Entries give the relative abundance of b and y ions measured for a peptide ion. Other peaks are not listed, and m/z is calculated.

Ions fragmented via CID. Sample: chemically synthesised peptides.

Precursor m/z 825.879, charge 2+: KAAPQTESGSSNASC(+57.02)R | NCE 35
726.313 100 "y14^2"
726.378 100 "b7"
1380.581 69 "y13"
690.794 69 "y13^2"
925.379 59 "y9"
1155.469 23 "y11"
1054.422 16 "y10"
838.347 14 "y8"
781.326 12 "y7"
694.294 10 "y6"
1451.618 9 "y14"
422.182 9 "y3"
1283.528 8 "y12"
496.288 6 "b5"
813.410 6 "b8"
493.219 5 "y4"
607.262 5 "y5"
615.291 5 "b13^2"
271.176 4 "b3"
870.432 4 "b9"
1522.655 3 "y15"
957.464 3 "b10"
335.150 3 "y2"
1476.638 2 "b15"
1158.539 2 "b12"
761.831 1 "y15^2"
1229.576 1 "b13"
368.229 1 "b4"
597.336 1 "b6"
1044.496 1 "b11"
1316.608 1 "b14"

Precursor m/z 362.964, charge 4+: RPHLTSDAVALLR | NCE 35
439.728 100 "b8^2"
489.262 75 "b9^2"
472.324 63 "y4"
350.189 43 "b10^3"
236.666 33 "y4^2"
524.780 32 "b10^2"
401.287 28 "y3"
288.203 23 "y2"
326.510 20 "b9^3"
473.272 18 "y9^2"
254.161 9 "b2"
387.884 7 "b11^3"
286.200 6 "y5^2"
201.147 6 "y3^2"
404.209 5 "b7^2"
399.231 5 "y11^3"
425.579 4 "b12^3"
175.119 2 "y1"
293.487 2 "b8^3"
581.322 2 "b11^2"
571.393 1 "y5"
878.448 1 "b8"
431.582 1 "y12^3"
321.719 1 "y6^2"
504.304 1 "b4"
391.220 1 "b3"
168.773 1 "b4^3"
231.466 1 "b6^3"
202.455 1 "b5^3"
303.180 1 "b5^2"
422.748 1 "y8^2"
144.605 1 "y2^2"
646.870 1 "y12^2"
642.430 1 "y6"
605.352 1 "b5"
269.808 1 "b7^3"
196.114 1 "b3^2"
131.078 1 "b3^3"
598.343 1 "y11^2"
807.411 1 "b7"
757.457 1 "y7"
1048.553 1 "b10"

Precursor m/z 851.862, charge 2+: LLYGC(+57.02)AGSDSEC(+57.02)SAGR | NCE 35
738.778 100 "y14^2"
1025.395 65 "y10"
1096.432 35 "y11"
1313.484 32 "y13"
1313.514 32 "b12"
766.315 21 "y7"
968.374 19 "y9"
881.342 18 "y8"
550.240 13 "y5"
1256.463 12 "y12"
678.328 11 "b6"
679.283 9 "y6"
1476.548 9 "y14"
390.210 9 "y4"
390.239 9 "b3"
937.408 8 "b9"
795.320 7 "y15^2"
657.246 6 "y13^2"
628.735 6 "y12^2"
607.291 4 "b5"
1153.483 4 "b11"
735.349 4 "b7"
822.381 3 "b8"
1471.583 3 "b14"
303.178 2 "y3"
1024.440 2 "b10"
447.260 1 "b4"
1400.546 1 "b13"
548.720 1 "y11^2"
1528.604 1 "b15"
441.175 1 "y8^2"
513.201 1 "y10^2"
1589.632 1 "y15"
232.140 1 "y2"

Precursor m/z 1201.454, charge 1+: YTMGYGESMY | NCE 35
1020.380 100 "b9"
937.343 62 "y8"
806.303 48 "y7"
802.308 38 "b7"
889.340 31 "b8"
749.281 17 "y6"
616.244 15 "b5"
586.218 7 "y5"
673.265 6 "b6"
1038.391 6 "y9"
453.180 5 "b4"
529.196 2 "y4"
400.154 1 "y3"
396.159 1 "b3"

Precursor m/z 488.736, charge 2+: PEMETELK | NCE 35
750.370 100 "y6"
260.197 44 "y2"
227.103 34 "b2"
717.276 33 "b6"
879.413 26 "y7"
619.330 19 "y5"
358.143 13 "b3"
830.360 6 "b7"
389.239 5 "y3"
588.233 4 "b5"
147.113 4 "y1"
440.210 3 "y7^2"
310.169 1 "y5^2"

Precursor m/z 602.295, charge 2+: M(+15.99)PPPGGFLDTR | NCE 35
480.251 100 "y9^2"
276.167 30 "y2"
959.495 19 "y9"
928.423 17 "b9"
862.442 8 "y8"
528.777 5 "y10^2"
700.312 3 "b7"
431.725 3 "y8^2"
765.389 2 "y7"
245.095 2 "b2"
553.244 1 "b6"
708.367 1 "y6"
504.278 1 "y4"
1056.547 1 "y10"
342.148 1 "b3"
391.194 1 "y3"
496.222 1 "b5"
651.346 1 "y5"
813.396 1 "b8"
439.201 1 "b4"
175.119 1 "y1"
1029.471 1 "b10"
326.177 1 "y5^2"
383.198 1 "y7^2"

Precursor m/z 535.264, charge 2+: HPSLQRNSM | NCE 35
466.735 100 "y8^2"
835.409 54 "y7"
235.119 52 "b2"
932.462 16 "y8"
460.738 9 "b8^2"
507.234 9 "y4"
418.208 9 "y7^2"
748.377 8 "y6"
635.293 3 "y5"
435.235 3 "b4"
719.395 3 "b6"
417.222 2 "b7^2"
254.121 2 "y4^2"
237.090 2 "y2"
360.201 1 "b6^2"
833.438 1 "b7"
563.294 1 "b5"
351.133 1 "y3"
322.151 1 "b3"
374.692 1 "y6^2"
318.150 1 "y5^2"
920.470 1 "b8"
218.121 1 "b4^2"

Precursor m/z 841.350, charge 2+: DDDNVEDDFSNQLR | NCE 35
1123.501 100 "y9"
994.459 48 "y8"
617.337 43 "y5"
559.199 38 "b5"
764.405 21 "y6"
879.432 20 "y7"
530.305 18 "y4"
1065.364 15 "b9"
1222.570 11 "y10"
688.242 11 "b6"
460.131 9 "b4"
1507.582 9 "b13"
918.296 8 "b8"
803.269 8 "b7"
416.262 8 "y3"
1152.396 7 "b10"
288.203 6 "y2"
1394.498 6 "b12"
726.323 5 "y12^2"
668.810 4 "y11^2"
1266.439 3 "b11"
783.837 3 "y13^2"
1336.613 2 "y11"
346.088 2 "b3"
611.789 1 "y10^2"
562.254 1 "y9^2"
1451.640 1 "y12"
440.220 1 "y7^2"

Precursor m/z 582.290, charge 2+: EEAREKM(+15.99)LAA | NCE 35
537.766 100 "b9^2"
453.247 74 "y8^2"
743.368 38 "b6"
502.247 28 "b8^2"
421.212 22 "y4"
517.769 18 "y9^2"
486.231 14 "b4"
890.404 12 "b7"
615.273 12 "b5"
549.307 8 "y5"
445.705 7 "b7^2"
274.176 4 "y3"
678.349 4 "y6"
905.487 3 "y8"
259.092 3 "b2"
417.729 2 "y7^2"
834.450 2 "y7"
330.130 1 "b3"
372.188 1 "b6^2"
275.157 1 "y5^2"

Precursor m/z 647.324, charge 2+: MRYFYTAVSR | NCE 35
1006.499 100 "y8"
843.436 47 "y7"
696.367 37 "y6"
1032.497 35 "b8"
933.429 28 "b7"
533.304 28 "y5"
288.149 26 "b2"
1119.529 20 "b9"
581.804 14 "y9^2"
432.257 14 "y4"
862.392 9 "b6"
761.344 9 "b5"
598.281 9 "b4"
467.218 6 "b7^2"
262.151 6 "y2"
361.219 6 "y3"
451.212 4 "b3"
560.268 2 "b9^2"
267.156 1 "y5^2"
431.699 1 "b6^2"
1162.600 1 "y9"
381.176 1 "b5^2"
503.753 1 "y8^2"

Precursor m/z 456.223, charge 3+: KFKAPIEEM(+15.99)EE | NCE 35
610.305 100 "b10^2"
545.784 35 "b9^2"
407.745 29 "b7^2"
546.250 25 "y9^2"
148.060 9 "y1"
619.784 3 "y10^2"
277.103 3 "y2"
343.223 3 "b6^2"
472.266 3 "b8^2"
424.138 1 "y3"
276.171 1 "b2"
475.303 1 "b4"
1091.493 1 "y9"
553.181 1 "y4"
685.440 1 "b6"
814.482 1 "b7"
404.266 1 "b3"
682.224 1 "y5"
963.398 1 "y8"
572.355 1 "b5"
943.525 1 "b8"
286.681 1 "b5^2"
795.308 1 "y6"
892.360 1 "y7"
238.155 1 "b4^2"
202.636 1 "b3^2"
1090.560 1 "b9"

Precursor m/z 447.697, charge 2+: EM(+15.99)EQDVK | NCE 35
618.309 100 "y5"
246.181 82 "y2"
383.176 71 "y6^2"
277.085 64 "b2"
748.282 63 "b6"
147.113 39 "y1"
361.208 35 "y3"
309.658 23 "y5^2"
534.186 23 "b4"
765.345 16 "y6"
649.213 11 "b5"
245.137 10 "y4^2"
489.267 7 "y4"